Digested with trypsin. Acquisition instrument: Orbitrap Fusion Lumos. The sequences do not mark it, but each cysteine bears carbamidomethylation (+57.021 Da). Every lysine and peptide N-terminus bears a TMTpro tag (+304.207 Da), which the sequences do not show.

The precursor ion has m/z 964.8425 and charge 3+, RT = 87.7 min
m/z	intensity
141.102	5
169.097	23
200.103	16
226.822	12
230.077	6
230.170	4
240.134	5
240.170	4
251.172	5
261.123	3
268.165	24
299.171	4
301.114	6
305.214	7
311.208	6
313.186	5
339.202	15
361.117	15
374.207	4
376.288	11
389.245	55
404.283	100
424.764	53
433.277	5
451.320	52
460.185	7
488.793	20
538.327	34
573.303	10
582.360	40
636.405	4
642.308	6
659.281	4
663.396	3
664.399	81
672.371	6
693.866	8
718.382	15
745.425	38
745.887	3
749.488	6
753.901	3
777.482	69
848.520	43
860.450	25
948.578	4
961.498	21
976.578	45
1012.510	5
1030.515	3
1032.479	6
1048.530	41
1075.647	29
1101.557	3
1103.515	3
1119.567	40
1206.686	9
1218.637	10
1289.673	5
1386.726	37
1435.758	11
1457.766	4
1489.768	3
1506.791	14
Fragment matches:
y1 451.32
y2 582.36
y3 745.43
y4 860.45
y5 961.50
y6 1048.53
y7 1119.57
y8 1218.64
y9 1289.67
y10 1386.73
y10++ 693.87
y11 1457.77
b1 404.28
b3 664.40
b4 777.48
b5 848.52
b6 976.58
b7 1075.65
b8 1206.69
b10 1435.76
b11 1506.79
y6-H2O 1030.52
y7-H2O 1101.56
b11-NH3 1489.77
a1 376.29
a3 636.41
a4 749.49
a6 948.58
AP-CO internal 141.10
AP internal 169.10
AQ internal 200.10
ND internal 230.08
APA internal 240.13
PY internal 261.12
PAV internal 268.17
AQV internal 299.17
NDA internal 301.11
IAQ internal 313.19
APAV internal 339.20
MND internal 361.12
PYI internal 374.21
VMND internal 460.19
PYIAQ internal 573.30
PYIAQV internal 672.37
whole tag 305.21
Candidate: VPYIAQVMNDAPAVASTDYMK (high, 99%)
Formula: C117[13C]14H208N26[15N]4O38S2 | Calculated monoisotopic mass: 2891.5058 Da | Precursor mass error: -0.1 ppm | Cleavages seen: 18 of 20